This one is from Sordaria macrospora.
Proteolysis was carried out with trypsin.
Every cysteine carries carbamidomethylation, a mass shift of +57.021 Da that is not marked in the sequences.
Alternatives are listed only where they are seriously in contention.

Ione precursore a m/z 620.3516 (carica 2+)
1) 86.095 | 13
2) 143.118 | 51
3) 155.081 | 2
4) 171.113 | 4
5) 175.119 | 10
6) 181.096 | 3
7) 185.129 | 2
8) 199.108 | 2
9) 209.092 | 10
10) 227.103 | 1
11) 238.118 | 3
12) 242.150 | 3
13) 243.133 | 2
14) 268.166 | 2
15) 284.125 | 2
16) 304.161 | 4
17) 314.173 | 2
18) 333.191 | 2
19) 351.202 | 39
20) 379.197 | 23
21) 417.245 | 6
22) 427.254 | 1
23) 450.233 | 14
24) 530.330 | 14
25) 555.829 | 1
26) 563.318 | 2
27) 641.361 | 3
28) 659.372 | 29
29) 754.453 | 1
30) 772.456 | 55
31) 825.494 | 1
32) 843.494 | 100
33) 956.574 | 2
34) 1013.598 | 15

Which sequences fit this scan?
EPGIALELLER (0.99)

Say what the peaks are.
86.10 is immonium L/I; 143.12 is int. GI-CO; 155.08 is int. PG; 171.11 is int. GI; 175.12 is y1+; 185.13 is int. IA; 199.11 is a2+; 209.09 is b2-H2O+; 227.10 is b2+; 242.15 is int. GIA; 243.13 is int. LE; 268.17 is int. PGI; 284.13 is b3+; 304.16 is y2+; 314.17 is int. ALE; 379.20 is b4-H2O+; 417.25 is y3+; 427.25 is int. IALE; 450.23 is b5-H2O+; 530.33 is y4+; 555.83 is y10++; 563.32 is b6-H2O+; 641.36 is y5-H2O+; 659.37 is y5+; 772.46 is y6+; 843.49 is y7+; 956.57 is y8+; 1013.60 is y9+

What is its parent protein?
Ankyrin repeat protein (SMACR_04900, A0A8S8ZRJ0), residues 887 to 897.

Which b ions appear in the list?
b2 and b3.

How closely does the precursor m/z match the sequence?
Since the calculated m/z is 620.3508, the error works out to +1.3 ppm.

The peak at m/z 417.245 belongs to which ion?
The peak at m/z 417.245 belongs to y3+, i.e. the last 3 residues (LER), charge 1+.